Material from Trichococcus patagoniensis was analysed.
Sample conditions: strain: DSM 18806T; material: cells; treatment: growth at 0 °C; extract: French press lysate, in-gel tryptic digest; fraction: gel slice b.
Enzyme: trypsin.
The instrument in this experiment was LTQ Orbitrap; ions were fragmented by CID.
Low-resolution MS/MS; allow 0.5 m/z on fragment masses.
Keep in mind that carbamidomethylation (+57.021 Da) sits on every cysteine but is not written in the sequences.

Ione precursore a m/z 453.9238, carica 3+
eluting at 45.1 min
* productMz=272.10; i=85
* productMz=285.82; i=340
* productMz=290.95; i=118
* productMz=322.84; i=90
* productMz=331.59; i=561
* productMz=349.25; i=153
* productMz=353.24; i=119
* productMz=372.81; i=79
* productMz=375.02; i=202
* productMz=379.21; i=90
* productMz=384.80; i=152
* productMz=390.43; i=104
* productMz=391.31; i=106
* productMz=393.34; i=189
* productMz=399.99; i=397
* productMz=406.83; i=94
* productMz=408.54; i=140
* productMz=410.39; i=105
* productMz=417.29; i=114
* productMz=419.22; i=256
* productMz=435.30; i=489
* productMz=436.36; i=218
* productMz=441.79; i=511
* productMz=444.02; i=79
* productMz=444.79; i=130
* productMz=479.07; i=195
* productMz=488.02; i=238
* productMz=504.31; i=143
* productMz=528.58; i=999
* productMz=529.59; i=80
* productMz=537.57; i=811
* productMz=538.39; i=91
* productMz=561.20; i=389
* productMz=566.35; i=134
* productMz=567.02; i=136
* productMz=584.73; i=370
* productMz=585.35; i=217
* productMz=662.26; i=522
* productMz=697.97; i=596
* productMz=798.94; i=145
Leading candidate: DGIVSLITGETVR, probability 0.99
Modifications: none; Molecular formula: C58H102N16O21; Calculated monoisotopic mass: 1358.7405 Da; Precursor mass error: +6.6 ppm; Share of listed intensity explained: 41%; Cleavages seen: 7 of 12; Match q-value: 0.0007; From protein: Pyruvate kinase (C8U37_10753, A0A2T5ILI6); Location: 79-91; Taxon: Trichococcus patagoniensis; Order not shown by the fragments: D1-I3, T11-R13
Interpreted peaks:
285.82	b3
331.59	y6(2+)
375.02	y3
391.31	b8-18(2+)
399.99	b8(2+)
444.02	a5
444.79	y8(2+)
488.02	y9(2+)
504.31	y4
537.57	y10(2+)
561.20	y5
585.35	b6 or y11-18(2+)
662.26	y6